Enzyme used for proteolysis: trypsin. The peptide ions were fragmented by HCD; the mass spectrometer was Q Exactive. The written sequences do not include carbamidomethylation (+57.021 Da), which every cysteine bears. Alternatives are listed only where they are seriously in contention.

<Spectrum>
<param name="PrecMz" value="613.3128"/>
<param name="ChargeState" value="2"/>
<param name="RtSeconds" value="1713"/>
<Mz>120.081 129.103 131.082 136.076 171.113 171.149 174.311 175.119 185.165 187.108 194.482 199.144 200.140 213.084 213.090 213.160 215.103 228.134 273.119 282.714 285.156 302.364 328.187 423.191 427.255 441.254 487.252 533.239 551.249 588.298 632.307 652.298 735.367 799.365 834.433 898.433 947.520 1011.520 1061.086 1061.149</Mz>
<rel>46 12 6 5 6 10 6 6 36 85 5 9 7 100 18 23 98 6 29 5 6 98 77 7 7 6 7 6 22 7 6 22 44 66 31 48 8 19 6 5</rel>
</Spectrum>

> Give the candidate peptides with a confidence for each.
  DVIVFTGAM[+15.9949]EK, probability 0.99

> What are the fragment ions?
ion	m/z
y3 +M[+15.9949]EK	423.19
y5 +GA	551.25
y6 +T	652.30
y7 +F	799.37
y8 +V	898.43
y9 +I	1011.52
b2 +DV	215.10
b3 +I	328.19
b4 +V	427.26
y1-H2O	129.10
y5-CH4SO	487.25
y5-H2O	533.24
y6-CH4SO	588.30
y7-CH4SO	735.37
y8-CH4SO	834.43
y9-CH4SO	947.52
a2	187.11
internal VI-CO	185.17
internal VI	213.16
immonium F	120.08

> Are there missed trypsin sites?
None.

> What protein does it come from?
Protein-L-isoaspartate O-methyltransferase (pcm, A0A378K231), residues 152 to 162 (shared; other genes: 2).

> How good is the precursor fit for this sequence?
The calculated m/z equals 613.3103; accordingly, the error equals +4.1 ppm.

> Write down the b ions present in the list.
b2, b3 and b4.